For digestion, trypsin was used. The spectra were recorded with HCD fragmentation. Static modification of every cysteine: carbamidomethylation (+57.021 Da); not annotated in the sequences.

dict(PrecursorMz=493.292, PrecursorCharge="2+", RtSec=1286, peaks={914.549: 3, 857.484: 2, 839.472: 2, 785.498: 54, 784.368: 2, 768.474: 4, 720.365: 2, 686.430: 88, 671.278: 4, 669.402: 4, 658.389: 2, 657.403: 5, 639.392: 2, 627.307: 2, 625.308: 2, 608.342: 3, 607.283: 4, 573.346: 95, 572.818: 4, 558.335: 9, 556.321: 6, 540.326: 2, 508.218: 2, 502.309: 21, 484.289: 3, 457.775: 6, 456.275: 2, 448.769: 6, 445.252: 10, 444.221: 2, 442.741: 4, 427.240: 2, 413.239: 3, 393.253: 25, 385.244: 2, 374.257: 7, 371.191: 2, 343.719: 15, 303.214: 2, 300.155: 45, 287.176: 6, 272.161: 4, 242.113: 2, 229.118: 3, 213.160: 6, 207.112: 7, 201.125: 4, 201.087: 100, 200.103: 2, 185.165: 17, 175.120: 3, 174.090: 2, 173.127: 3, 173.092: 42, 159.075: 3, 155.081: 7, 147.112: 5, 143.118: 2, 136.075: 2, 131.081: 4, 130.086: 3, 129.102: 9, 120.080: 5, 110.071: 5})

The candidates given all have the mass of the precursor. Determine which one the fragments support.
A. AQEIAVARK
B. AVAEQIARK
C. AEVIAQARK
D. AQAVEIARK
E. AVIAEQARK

Choice C, AEVIAQARK.

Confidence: 99%
Peaks accounted for: 147.112 y_1, 303.214 y_2, 502.309 y_4, 573.346 y_5, 287.176 y_5^2, 686.430 y_6, 343.719 y_6^2, 785.498 y_7, 393.253 y_7^2, 914.549 y_8, 457.775 y_8^2, 201.087 b_2, 300.155 b_3, 413.239 b_4, 839.472 b_8, 129.102 y_1-18, 130.086 y_1-17, 556.321 y_5-17, 669.402 y_6-17, 768.474 y_7-17, 448.769 y_8-18^2, 173.092 a_2, 272.161 a_3, 385.244 a_4, 484.289 p-18^2, 185.165 int(VI-28), 200.103 int(AQ), 201.125 int(EV-28), 213.160 int(VI), 229.118 int(EV), 427.240 int(AQAR)